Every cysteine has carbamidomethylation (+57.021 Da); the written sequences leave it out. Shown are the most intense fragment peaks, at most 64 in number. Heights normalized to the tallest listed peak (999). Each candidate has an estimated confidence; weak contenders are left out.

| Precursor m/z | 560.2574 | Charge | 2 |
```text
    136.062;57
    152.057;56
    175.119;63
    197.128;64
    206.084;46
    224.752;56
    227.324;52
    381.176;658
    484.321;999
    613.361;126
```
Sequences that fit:
1. [Gln->pyro-Glu]-QDS[Phospho]LEPVLR | 90%
Molecular formula: C45H75N12O19P
Theoretical neutral mass: 1118.5009 Da
Bond coverage: 3 of 8
Protein: Isoform 2 of TSC22 domain family protein 3 (TSC22D3, Q99576-3)
Protein positions: 71-79
Order not shown by the fragments: Q1-L4, P6-L8
Fragment ions: 175.119 = y1, 197.128 = internal PV, 484.321 = y4, 613.361 = y5

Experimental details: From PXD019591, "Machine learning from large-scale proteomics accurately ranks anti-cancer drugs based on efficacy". Sample: Homo sapiens. Conditions of this sample: material: cancer cell line. The digesting enzyme was trypsin. Measured on Q Exactive Plus.